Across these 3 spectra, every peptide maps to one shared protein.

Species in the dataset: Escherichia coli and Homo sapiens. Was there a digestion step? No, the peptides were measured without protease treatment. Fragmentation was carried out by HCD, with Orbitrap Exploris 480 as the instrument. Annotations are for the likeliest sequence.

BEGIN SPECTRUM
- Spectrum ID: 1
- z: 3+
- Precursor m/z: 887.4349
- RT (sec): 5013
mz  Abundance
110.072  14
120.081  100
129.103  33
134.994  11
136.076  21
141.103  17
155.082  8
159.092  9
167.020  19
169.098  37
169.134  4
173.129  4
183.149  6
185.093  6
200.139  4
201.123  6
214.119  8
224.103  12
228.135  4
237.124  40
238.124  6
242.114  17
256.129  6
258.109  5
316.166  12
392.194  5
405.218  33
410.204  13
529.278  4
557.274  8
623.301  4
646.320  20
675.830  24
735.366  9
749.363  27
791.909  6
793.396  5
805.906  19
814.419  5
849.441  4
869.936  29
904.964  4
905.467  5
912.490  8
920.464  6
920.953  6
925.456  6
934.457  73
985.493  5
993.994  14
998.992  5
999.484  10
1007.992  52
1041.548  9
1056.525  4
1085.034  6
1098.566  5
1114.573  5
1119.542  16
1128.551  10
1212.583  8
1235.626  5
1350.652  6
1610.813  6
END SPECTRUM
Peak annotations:
y2	237.124
y4	405.218
y7	646.320
y8	793.396
b2	169.098
b9	1041.548
b10	1098.566
b11	1235.626
b12	1350.652
b12^2+	675.830
b13^2+	749.363
b14	1610.813
b14^2+	805.906
b15^2+	869.936
b16^2+	934.457
b17^2+	1007.992
b18^2+	1056.525
b19^2+	1085.034
b20^2+	1128.551
b22^2+	1212.583
b16-H2O^2+	925.456
b17-H2O^2+	998.992
b17-NH3^2+	999.484
b20-H2O^2+	1119.542
a2	141.103
internal-PG	155.082
internal-SP	185.093
internal-PGS-H2O	224.103
internal-PGS	242.114
internal-SPA	256.129
internal-QE	258.109
internal-PAF	316.166
internal-PGSPA	410.204
internal-PGSPAF	557.274
H immonium	110.072
F immonium	120.081
Top candidate: PALMRTLEEGHDFIQEFPGSPAFA (very high)

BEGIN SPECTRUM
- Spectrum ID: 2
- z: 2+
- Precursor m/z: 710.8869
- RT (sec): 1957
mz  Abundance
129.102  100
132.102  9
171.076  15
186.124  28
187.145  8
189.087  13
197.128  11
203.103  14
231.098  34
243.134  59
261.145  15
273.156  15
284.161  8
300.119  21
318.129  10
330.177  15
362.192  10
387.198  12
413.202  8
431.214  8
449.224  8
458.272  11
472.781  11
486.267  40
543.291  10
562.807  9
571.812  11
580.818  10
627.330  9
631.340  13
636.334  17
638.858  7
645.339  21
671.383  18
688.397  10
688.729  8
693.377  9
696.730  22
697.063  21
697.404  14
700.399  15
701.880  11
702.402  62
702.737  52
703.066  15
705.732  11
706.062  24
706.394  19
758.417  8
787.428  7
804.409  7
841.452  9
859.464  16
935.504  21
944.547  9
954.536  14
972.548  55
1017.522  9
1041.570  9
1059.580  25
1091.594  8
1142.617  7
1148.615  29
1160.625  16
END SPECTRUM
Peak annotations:
y1	132.102
y2	261.145
y3	362.192
y4	449.224
y9	935.504
y11	1091.594
y12	1148.615
y13^2+	638.858
b3	273.156
b4	330.177
b5	387.198
b6	486.267
b7	543.291
b8	671.383
b9	758.417
b10	859.464
b11	972.548
b12	1059.580
b13	1160.625
b13^2+	580.818
b14^2+	645.339
y2-H2O	243.134
y4-H2O	431.214
b10-H2O	841.452
b11-H2O	954.536
b12-H2O	1041.570
b13-H2O	1142.617
b13-H2O^2+	571.812
b14-H2O^2+	636.334
a6	458.272
a11	944.547
precursor-H2O^2+	701.880
internal-ST-H2O	171.076
internal-GK	186.124
internal-ST	189.087
internal-TE-CO	203.103
internal-TE	231.098
internal-STE-H2O	300.119
internal-STE	318.129
Top candidate: SGKGGVGKSTISTEL (very high)

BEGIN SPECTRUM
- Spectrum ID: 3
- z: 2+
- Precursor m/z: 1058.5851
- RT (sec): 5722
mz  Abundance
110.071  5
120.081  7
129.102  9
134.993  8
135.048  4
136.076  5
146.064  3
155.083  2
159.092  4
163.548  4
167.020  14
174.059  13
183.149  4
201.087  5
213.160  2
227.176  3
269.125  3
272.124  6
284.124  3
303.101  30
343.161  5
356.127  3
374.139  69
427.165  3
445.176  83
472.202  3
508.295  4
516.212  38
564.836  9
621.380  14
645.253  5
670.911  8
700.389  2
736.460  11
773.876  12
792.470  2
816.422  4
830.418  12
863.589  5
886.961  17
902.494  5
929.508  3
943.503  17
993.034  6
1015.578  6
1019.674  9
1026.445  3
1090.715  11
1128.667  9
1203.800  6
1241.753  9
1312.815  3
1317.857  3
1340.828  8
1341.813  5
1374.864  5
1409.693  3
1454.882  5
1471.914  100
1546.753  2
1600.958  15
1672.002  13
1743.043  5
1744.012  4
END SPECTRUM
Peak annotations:
y7	863.589
y9	1019.674
y10	1090.715
y11	1203.800
y13	1374.864
y14	1471.914
y14^2+	736.460
y15	1600.958
y16	1672.002
y17	1743.043
b1	174.059
b2	303.101
b3	374.139
b4	445.176
b5	516.212
b6	645.253
b10	1026.445
b14	1409.693
b15	1546.753
b15^2+	773.876
b16^2+	830.418
b17^2+	886.961
b18^2+	943.503
b19^2+	993.034
y2-H2O	213.160
y14-NH3	1454.882
y15-NH3^2+	792.470
b3-H2O	356.127
b4-H2O	427.165
a1	146.064
internal-PG	155.083
internal-EA	201.087
internal-II	227.176
internal-PGN	269.125
internal-EAA	272.124
internal-EPG	284.124
internal-EAAA	343.161
H immonium	110.071
Top candidate: [+42.0106]-MEAAAEPGNLAGVRHIILVL (very high)

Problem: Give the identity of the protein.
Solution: Cytosolic Fe-S cluster assembly factor NUBP2 (NUBP2, Q9Y5Y2, Homo sapiens).

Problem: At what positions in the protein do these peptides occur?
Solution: MEAAAEPGNLAGVRHIILVL (1-20), SGKGGVGKSTISTEL (21-35), PALMRTLEEGHDFIQEFPGSPAFA (230-253).

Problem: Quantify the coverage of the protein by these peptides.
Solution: Of the 271 residues in the protein, the peptides cover 59, or 22%.